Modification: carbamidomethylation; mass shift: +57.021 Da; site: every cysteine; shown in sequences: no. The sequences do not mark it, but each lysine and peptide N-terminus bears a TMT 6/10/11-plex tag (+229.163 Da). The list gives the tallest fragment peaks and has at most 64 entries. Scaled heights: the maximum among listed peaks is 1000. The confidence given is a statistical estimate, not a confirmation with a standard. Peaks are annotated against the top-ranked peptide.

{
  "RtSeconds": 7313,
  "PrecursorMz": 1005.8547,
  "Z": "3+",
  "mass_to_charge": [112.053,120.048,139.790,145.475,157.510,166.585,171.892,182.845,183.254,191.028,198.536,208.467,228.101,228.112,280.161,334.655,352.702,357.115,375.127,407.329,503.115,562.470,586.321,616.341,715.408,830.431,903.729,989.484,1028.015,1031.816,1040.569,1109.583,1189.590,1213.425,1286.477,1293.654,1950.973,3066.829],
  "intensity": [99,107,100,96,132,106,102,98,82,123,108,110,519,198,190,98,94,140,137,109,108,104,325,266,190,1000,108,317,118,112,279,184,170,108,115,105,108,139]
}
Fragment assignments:
- y5+, 586.32
- y9+, 989.48
- y11+ +SL, 1189.59
- b4+, 616.34
- b5+ +V, 715.41
- b6+ +D, 830.43
- b8+ +PL, 1040.57
- b9-H2O+, 1109.58
- int(QMD), 375.13
Interpretation: LSADVDPLSVQMDLLSLSSQTPSLNR
Estimated probability: 90%
Mods: only the fixed ones
Chemical formula: C126[13C]4H220N33[15N]O45S
Calculated mass: 3014.5797 Da
Explained intensity: 43%
Backbone bonds with an ion: 7 of 25
Protein match: Prickle-like protein 2 (Prickle2, Q80Y24)
Organism: Mus musculus

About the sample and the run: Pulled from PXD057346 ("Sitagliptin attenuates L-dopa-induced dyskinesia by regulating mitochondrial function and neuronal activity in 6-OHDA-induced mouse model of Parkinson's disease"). Taxonomy: Mus musculus. The sample: run type: fraction series; material: striatum; mixed conditions: vehicle + L-dopa and sitagliptin + L-dopa; fraction: fraction 11. The proteins were cleaved with trypsin. MS2 spectra: HCD, acquired on Orbitrap Exploris 240.